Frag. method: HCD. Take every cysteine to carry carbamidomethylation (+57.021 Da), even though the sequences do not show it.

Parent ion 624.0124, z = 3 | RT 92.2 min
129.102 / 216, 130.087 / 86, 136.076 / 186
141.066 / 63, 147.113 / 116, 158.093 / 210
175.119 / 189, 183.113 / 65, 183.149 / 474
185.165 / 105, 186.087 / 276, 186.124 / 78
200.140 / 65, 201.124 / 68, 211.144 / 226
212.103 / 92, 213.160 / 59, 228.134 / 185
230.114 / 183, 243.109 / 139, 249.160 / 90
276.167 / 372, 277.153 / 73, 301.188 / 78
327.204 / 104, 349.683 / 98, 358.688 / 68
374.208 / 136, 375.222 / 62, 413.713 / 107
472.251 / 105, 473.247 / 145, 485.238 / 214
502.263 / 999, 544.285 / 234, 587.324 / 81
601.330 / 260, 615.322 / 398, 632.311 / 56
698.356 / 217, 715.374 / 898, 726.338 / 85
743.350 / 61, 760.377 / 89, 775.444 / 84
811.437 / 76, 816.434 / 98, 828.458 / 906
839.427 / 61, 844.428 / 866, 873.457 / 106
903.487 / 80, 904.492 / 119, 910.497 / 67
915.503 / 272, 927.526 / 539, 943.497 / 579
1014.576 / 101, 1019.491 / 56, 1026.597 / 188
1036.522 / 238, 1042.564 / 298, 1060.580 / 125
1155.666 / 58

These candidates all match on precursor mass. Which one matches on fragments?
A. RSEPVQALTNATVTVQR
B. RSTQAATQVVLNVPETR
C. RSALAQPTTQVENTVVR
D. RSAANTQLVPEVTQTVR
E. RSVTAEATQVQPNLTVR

B, namely RSTQAATQVVLNVPETR.

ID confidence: near certain, 99%
Peaks accounted for: y1 (175.119), y2 (276.167), y4 (502.263), y5 (601.330), y6 (715.374), y7 (828.458), y8 (927.526), y9 (1026.597), b4 (473.247), b5 (544.285), b6 (615.322), b7++ (358.688), b8 (844.428), b9 (943.497), b9++ (472.251), b10 (1042.564), y1-NH3 (158.093), y4-NH3 (485.238), y7-NH3 (811.437), y8-NH3 (910.497), b7-H2O (698.356), b7-H2O++ (349.683), b8-H2O++ (413.713), a6 (587.324), a8 (816.434), a9 (915.503), a10 (1014.576), internal VL-CO (185.165), internal QV-CO (200.140), internal TQ-H2O (212.103), internal VL (213.160), internal QV (228.134), internal TQ (230.114), internal QVV (327.204)